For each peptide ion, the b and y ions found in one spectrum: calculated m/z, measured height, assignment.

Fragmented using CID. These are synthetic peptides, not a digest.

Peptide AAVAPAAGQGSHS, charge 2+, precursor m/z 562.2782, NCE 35
811.3693;100 <y9>
406.1883;26 <y9^2>
313.1870;24 <b4>
441.7068;20 <y10^2>
242.1499;19 <b3>
882.4064;17 <y10>
509.7569;12 <b12^2>
572.2423;12 <y6>
491.2411;8 <y11^2>
552.3140;6 <b7>
643.2794;6 <y7>
387.1623;4 <y4>
481.2769;4 <b6>
243.1088;3 <y2>
714.3165;3 <y8>
737.3940;3 <b9>
794.4155;3 <b10>
981.4749;3 <y11>
410.2398;2 <b5>
515.2208;2 <y5>
881.4476;2 <b11>
609.3355;1 <b8>

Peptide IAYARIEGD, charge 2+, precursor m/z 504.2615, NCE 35
823.3945;100 <y7>
412.2009;41 <y7^2>
817.4567;28 <b7>
185.1284;26 <b2>
660.3311;22 <y6>
191.0663;12 <y2>
589.2940;12 <y5>
409.2320;11 <b7^2>
437.7427;11 <b8^2>
894.4316;11 <y8>
688.4141;9 <b6>
348.1918;8 <b3>
575.3300;7 <b5>
419.2289;5 <b4>
433.1929;4 <y4>
447.7194;4 <y8^2>
320.1089;3 <y3>
874.4781;3 <b8>

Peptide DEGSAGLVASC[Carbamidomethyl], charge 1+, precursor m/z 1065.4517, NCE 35
729.3414;100 <b8>
800.3785;70 <b9>
887.4105;59 <b10>
630.2729;30 <b7>
764.3607;20 <y8>
821.3822;20 <y9>
606.2916;15 <y6>
677.3287;10 <y7>
436.1860;7 <y4>
549.2701;3 <y5>
337.1176;2 <y3>
517.1889;2 <b6>
950.4247;2 <y10>
389.1303;1 <b4>
460.1674;1 <b5>

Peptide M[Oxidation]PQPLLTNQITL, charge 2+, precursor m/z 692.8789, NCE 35
1152.6082;100 <b10>
1039.5240;40 <b9>
233.1496;37 <y2>
583.2908;20 <b5>
797.4226;20 <b7>
373.1540;14 <b3>
588.3351;14 <y5>
346.2336;9 <y3>
474.2922;9 <y4>
802.4669;9 <y7>
1012.6037;9 <y9>
245.0954;6 <b2>
696.3749;6 <b6>
911.4655;6 <b8>
1140.6624;3 <y10>

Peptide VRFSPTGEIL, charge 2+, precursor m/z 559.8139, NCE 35
494.2665;100 <b9^2>
874.4418;43 <b8>
437.7245;21 <b8^2>
987.5258;10 <b9>
245.1860;7 <y2>
490.2773;5 <b4>
629.3505;4 <y6>
688.3777;3 <b6>
256.1768;2 <b2>
863.4509;2 <y8>
745.3992;1 <b7>

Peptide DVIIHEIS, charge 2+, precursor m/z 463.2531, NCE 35
820.4564;100 <b7>
711.4036;84 <y6>
410.7318;71 <b7^2>
215.1026;42 <b2>
598.3195;33 <y5>
356.2054;20 <y6^2>
289.6685;19 <b5^2>
328.1867;19 <b3>
707.3723;12 <b6>
441.2708;10 <b4>
485.2354;10 <y4>
578.3297;9 <b5>
348.1765;3 <y3>
354.1898;3 <b6^2>

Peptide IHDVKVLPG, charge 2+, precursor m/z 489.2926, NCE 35
432.7505;100 <y8^2>
805.4930;94 <b7>
727.4349;90 <y7>
251.1503;64 <b2>
173.0921;52 <y2>
451.7766;30 <b8^2>
612.4079;17 <y6>
465.2456;15 <b4>
366.1772;14 <b3>
593.3406;14 <b5>
692.4090;14 <b6>
403.2502;10 <b7^2>
286.1761;7 <y3>
513.3395;6 <y5>
233.1264;2 <b4^2>
346.7081;2 <b6^2>
385.2445;2 <y4>
864.4938;2 <y8>

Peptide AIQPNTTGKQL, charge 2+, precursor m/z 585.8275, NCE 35
520.2802;100 <b10^2>
858.4680;90 <y8>
493.7669;66 <y9^2>
313.1870;28 <b3>
550.3090;21 <y10^2>
911.4945;21 <b9>
456.2509;14 <b9^2>
546.3246;14 <y5>
185.1284;10 <b2>
260.1605;10 <y2>
429.7376;10 <y8^2>
445.2769;10 <y4>
986.5266;10 <y9>
410.2398;7 <b4>
524.2827;7 <b5>
647.3723;7 <y6>
726.3781;7 <b7>
1039.5531;7 <b10>
381.2112;3 <y7^2>
388.2554;3 <y3>
625.3304;3 <b6>
783.3995;3 <b8>